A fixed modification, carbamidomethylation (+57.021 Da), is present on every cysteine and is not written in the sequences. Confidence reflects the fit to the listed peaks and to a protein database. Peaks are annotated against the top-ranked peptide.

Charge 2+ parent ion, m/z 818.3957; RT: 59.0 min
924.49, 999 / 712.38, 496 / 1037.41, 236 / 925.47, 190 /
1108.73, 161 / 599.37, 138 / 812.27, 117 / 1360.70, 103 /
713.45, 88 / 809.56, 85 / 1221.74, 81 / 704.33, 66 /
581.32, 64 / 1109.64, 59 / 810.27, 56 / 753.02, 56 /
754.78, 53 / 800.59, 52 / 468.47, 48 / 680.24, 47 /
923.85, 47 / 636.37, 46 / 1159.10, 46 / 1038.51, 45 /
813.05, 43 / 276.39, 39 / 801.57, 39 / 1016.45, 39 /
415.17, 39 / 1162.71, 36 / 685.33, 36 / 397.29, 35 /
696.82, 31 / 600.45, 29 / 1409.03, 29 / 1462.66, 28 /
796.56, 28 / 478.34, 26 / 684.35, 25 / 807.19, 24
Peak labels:
276.39 y2 +TR
478.34 y4 +SD
680.24 y6 +SD
924.49 y8 +PF
1037.41 y9 +I
1108.73 y10 +A
1221.74 y11 +L
704.33 y12^2 +W
753.02 y13^2 +P
415.17 b3 +MPW
599.37 b5 +LA
712.38 b6 +I
1360.70 b12
397.29 b3-H2O
581.32 b5-H2O
684.35 a6
600.45 b5 13C
713.45 b6 13C
925.47 y8 13C
1038.51 y9 13C
1109.64 y10 13C
Rank 1: MPWLAIPFSDSDTR
Chance of being right: 99%
Modified residues: none | Mass error: +0.3 ppm | Cleavages seen: 9 of 13

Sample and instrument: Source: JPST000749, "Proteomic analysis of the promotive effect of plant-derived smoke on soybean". Conditions of this sample: organism: Glycine max (soybean). The protein sample was treated with trypsin for digestion. Data acquired on LTQ Orbitrap. Expect fragment mass errors of up to 0.5 m/z.